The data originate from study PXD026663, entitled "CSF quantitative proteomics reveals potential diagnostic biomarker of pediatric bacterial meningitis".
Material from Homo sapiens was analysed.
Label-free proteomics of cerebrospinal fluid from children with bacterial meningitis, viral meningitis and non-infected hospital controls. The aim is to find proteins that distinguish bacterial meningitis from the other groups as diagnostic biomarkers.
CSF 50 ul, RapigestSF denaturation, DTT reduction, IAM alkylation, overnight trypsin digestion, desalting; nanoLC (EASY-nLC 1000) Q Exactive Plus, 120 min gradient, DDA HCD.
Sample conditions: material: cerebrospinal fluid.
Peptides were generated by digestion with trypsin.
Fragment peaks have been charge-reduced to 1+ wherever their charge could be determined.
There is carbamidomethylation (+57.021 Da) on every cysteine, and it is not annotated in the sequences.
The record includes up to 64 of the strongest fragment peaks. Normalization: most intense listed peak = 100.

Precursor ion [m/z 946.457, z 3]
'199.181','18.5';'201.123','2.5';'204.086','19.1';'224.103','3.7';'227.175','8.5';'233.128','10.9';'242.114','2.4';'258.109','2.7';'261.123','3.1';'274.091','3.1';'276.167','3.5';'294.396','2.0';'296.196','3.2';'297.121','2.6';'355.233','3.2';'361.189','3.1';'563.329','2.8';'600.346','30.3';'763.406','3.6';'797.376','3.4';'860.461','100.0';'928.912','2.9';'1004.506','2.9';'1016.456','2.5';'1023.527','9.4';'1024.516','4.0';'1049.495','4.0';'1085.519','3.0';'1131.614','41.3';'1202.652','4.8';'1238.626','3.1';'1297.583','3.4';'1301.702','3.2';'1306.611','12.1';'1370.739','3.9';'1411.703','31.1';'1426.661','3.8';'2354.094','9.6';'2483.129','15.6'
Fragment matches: a2 at 199.18; int PSG-H2O at 224.10; b2 at 227.18; int YP-CO at 233.13; int PSG at 242.11; int QE at 258.11; int YP at 261.12; y2 at 276.17; b3 at 355.23; y5 at 600.35; y6 at 763.41; y7 at 860.46; b9 at 1004.51; y8 at 1023.53; y17(2+) at 1049.50; y22-NH3(2+) at 1297.58; y12 at 1411.70; b12 at 1426.66; y20 at 2354.09; y21 at 2483.13
Top candidate: LLQEGQALEYVCPSGFYPYPVQTR, carrying a sodium ion in place of a proton (+21.982 Da) at an undetermined site, 40%
Measured neutral mass: 2836.349 Da